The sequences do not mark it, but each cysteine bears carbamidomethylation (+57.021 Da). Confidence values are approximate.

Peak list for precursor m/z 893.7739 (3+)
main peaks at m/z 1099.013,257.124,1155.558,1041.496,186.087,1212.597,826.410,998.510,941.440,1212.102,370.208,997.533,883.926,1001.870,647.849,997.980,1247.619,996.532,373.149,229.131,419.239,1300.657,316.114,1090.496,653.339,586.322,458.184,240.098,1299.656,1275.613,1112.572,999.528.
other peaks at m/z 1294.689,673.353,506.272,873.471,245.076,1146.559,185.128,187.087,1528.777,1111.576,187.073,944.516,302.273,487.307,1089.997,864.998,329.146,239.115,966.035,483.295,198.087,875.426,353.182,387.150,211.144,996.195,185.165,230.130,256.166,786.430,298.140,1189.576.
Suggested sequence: NAALLDSLDDNQDAFAEIFEVGRR [0.90]
Precursor mass error: +2.3 ppm; Intensity explained: 66%; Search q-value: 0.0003; Protein's organism: Ectocarpus siliculosus; Observed mass: 2678.300 Da; Residues the ladder does not order: N1-A2, N11-D13, A14-E20, V21-R24
Fragment assignments: 185.128 (AL internal); 186.087 (b2); 187.073 (DA internal); 229.131 (a3); 239.115 (b3-H2O); 240.098 (b3-NH3); 256.166 (AAL internal); 257.124 (b3); 353.182 (b4-NH3); 370.208 (b4); 483.295 (b5); 487.307 (y4); 647.849 (y11 2+); 826.410 (y14 2+); 883.926 (y15 2+); 941.440 (y16 2+); 997.980 (y17 2+); 1041.496 (y18 2+); 1089.997 (y19-H2O 2+); 1090.496 (y19-NH3 2+); 1099.013 (y19 2+); 1146.559 (y20-H2O 2+); 1155.558 (y20 2+); 1212.102 (y21 2+); 1212.597 (y21 2+ 13C); 1247.619 (y22 2+); 1294.689 (y11)
Probable co-eluting peptide: AWDLSTNPFVFPYAR (2+), giving 373.149 (b3); 506.272 (y4); 653.339 (y5); 996.532 (y8)

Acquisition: Organism of origin: Ectocarpus siliculosus. Sample details: strain: Ec32; material: histones from isolated nuclei; extract: acid-extracted histones, SDS-PAGE gel band, protease digest. Protease used: trypsin. Which instrument and fragmentation? Q Exactive HF-X and HCD.